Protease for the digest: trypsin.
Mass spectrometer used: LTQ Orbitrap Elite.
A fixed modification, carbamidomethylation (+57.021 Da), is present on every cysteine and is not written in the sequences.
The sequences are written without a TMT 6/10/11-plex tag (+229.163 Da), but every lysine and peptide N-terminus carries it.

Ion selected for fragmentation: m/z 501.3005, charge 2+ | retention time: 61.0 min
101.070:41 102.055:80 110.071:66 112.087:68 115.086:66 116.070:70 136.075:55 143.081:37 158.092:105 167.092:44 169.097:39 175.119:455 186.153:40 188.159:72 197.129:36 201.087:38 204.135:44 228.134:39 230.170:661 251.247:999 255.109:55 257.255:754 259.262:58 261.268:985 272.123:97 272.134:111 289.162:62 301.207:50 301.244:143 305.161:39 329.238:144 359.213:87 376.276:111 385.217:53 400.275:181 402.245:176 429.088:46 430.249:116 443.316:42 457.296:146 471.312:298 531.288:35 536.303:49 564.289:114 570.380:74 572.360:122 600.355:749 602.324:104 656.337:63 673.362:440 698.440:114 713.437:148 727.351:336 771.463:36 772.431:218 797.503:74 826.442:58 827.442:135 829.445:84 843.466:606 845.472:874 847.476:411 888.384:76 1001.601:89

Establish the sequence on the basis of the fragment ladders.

A precursor at m/z 501.3005 with charge 2+ means a neutral mass of 1000.586 Da.

y-ion series, C-terminus onward, starting at 19.018 (water plus a proton):
y1 175.119: +156.101 = R
y2 289.162: +114.043 = N
y3 402.245: +113.083 = L/I
y4 531.288: +129.043 = E
y5 602.324: +71.036 = A
y6 673.362: +71.038 = A
MH+ exceeds the last y ion by 328.23, corresponding to V with the terminal +229.16

Starting from a proton (1.007), the b series reads from the N-terminus:
b1 329.238: +328.231 = V with the terminal +229.16
b2 400.275: +71.037 = A
b3 471.312: +71.037 = A
b4 600.355: +129.043 = E
b5 713.437: +113.082 = L/I
(MH+ - H2O) less the final b ion: 270.15 = possibly N + R (order not shown)

Calculated mass 1000.587 Da; matched peptide VAAELNR. The ladders do not distinguish L from I.

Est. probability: 0.99
Annotation:
| m/z | ion |
|---|---|
| 102.055 | Imm-E |
| 112.087 | Imm-R-NH3 |
| 158.092 | y1-NH3 |
| 175.119 | y1 |
| 230.170 | whole tag |
| 272.123 | internal AAE |
| 272.134 | y2-NH3 |
| 289.162 | y2 |
| 301.244 | a1 |
| 329.238 | b1 |
| 385.217 | y3-NH3 |
| 400.275 | b2 |
| 402.245 | y3 |
| 443.316 | a3 |
| 471.312 | b3 |
| 531.288 | y4 |
| 572.360 | a4 |
| 600.355 | b4 |
| 602.324 | y5 |
| 656.337 | y6-NH3 |
| 673.362 | y6 |
| 713.437 | b5 |